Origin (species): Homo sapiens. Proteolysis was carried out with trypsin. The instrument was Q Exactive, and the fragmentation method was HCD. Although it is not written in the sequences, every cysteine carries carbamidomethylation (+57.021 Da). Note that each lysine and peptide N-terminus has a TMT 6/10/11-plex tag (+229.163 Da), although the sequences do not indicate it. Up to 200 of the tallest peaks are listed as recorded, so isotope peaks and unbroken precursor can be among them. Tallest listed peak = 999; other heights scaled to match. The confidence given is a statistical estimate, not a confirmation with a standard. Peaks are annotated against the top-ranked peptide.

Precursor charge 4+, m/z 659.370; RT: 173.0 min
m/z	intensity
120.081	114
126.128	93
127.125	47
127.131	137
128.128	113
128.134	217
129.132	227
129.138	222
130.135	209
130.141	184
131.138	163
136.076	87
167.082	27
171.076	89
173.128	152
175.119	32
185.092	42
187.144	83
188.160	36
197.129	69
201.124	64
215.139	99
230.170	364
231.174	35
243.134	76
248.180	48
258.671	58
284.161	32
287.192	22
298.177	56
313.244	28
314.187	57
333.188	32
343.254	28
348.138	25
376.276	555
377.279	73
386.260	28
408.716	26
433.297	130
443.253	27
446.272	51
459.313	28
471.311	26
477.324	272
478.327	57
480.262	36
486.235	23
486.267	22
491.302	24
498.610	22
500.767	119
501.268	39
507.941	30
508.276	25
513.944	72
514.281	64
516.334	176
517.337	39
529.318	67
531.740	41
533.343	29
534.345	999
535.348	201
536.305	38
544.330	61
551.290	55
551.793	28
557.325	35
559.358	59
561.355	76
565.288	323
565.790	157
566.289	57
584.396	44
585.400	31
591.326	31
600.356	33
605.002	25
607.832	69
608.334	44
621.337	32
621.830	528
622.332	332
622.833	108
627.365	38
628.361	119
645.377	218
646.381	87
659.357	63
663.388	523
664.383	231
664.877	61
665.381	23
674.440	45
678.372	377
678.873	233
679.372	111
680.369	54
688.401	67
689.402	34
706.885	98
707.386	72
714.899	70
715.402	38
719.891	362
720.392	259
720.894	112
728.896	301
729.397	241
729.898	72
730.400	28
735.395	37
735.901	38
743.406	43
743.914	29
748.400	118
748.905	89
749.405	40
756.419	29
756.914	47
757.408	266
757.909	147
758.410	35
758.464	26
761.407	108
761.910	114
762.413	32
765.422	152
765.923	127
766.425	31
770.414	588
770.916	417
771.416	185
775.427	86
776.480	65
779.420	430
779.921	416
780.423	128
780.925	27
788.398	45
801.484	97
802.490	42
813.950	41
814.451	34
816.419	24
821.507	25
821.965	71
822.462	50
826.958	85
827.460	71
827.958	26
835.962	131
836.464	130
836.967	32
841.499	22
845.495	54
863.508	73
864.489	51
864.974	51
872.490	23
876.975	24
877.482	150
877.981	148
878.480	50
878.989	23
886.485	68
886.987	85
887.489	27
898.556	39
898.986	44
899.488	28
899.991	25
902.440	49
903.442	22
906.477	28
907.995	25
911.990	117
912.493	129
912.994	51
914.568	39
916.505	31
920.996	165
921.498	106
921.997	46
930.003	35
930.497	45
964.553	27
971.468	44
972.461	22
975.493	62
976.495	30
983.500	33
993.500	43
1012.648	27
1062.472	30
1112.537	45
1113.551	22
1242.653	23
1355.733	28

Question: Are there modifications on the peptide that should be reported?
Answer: Modifications to report: none.

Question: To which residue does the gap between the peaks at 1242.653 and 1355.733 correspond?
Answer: Here the gap is 113.080, a match for leucine or isoleucine (L/I) with its residue mass of 113.084.

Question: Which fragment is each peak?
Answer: y1 = 376.276, y2 = 477.324, y3 = 534.345, y4 = 663.388, y6 = 863.508, y7 = 964.553, b1 = 287.192, b3 = 529.318, b4 = 600.356, b6^2+ = 443.253, b7^2+ = 500.767, b8^2+ = 565.288, b9 = 1242.653, b9^2+ = 621.830, b10 = 1355.733, b10^2+ = 678.372, b11^2+ = 728.896, b12^2+ = 779.420, b13^2+ = 835.962, b14^2+ = 886.485, b15^2+ = 930.003, y2-H2O = 459.313, y3-H2O = 516.334, y3-H2O^2+ = 258.671, y4-H2O = 645.377, y5-H2O = 758.464, y6-H2O = 845.495, y11-NH3^2+ = 688.401, b7-NH3 = 983.500, b8-NH3 = 1112.537, b11-H2O^2+ = 719.891, b12-H2O^2+ = 770.414, b13-H2O^2+ = 826.958, b14-H2O^2+ = 877.482, b15-H2O^2+ = 920.996, internal SL-CO = 173.128, internal LT-CO = 187.144, internal LT-H2O = 197.129, internal SL = 201.124, internal LT = 215.139, internal LE = 243.134, whole tag = 230.170, reporter ion = 126.128, reporter ion = 127.125, reporter ion = 127.131, reporter ion = 128.128, reporter ion = 128.134, reporter ion = 129.132, reporter ion = 129.138, reporter ion = 130.135, reporter ion = 130.141, reporter ion = 131.138, whole tag iso1 = 231.174, y1 iso1 = 377.279, y2 iso1 = 478.327, b7^2+ iso1 = 501.268, y3-H2O iso1 = 517.337, y3 iso1 = 535.348, b8^2+ iso1 = 565.790, b8^2+ iso2 = 566.289, b9^2+ iso1 = 622.332, b9^2+ iso2 = 622.833, y4-H2O iso1 = 646.381, b10^2+ iso1 = 678.873, b10^2+ iso2 = 679.372, b11-H2O^2+ iso1 = 720.392, b11-H2O^2+ iso2 = 720.894, b11^2+ iso1 = 729.397, b11^2+ iso2 = 729.898, b11^2+ iso3 = 730.400, b12-H2O^2+ iso1 = 770.916, b12-H2O^2+ iso2 = 771.416, b12^2+ iso1 = 779.921, b12^2+ iso2 = 780.423, b12^2+ iso3 = 780.925, b13-H2O^2+ iso1 = 827.460, b13-H2O^2+ iso2 = 827.958, b13^2+ iso1 = 836.464, b13^2+ iso2 = 836.967, b14-H2O^2+ iso1 = 877.981, b14-H2O^2+ iso2 = 878.480, b14-H2O^2+ iso3 = 878.989, b14^2+ iso1 = 886.987, b14^2+ iso2 = 887.489, b15-H2O^2+ iso1 = 921.498, b15-H2O^2+ iso2 = 921.997, b15^2+ iso1 = 930.497

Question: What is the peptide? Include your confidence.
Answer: GLEAERDELLTTLTSLEGTK
Assignment confidence: 99%

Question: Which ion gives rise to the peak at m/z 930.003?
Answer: The ion at m/z 930.003 is b15^2+, corresponding to the first 15 residues (GLEAERDELLTTLTS), charge 2+.

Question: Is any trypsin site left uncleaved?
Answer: 1: after R6.

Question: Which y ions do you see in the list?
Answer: y1, y2, y3, y4, y6 and y7.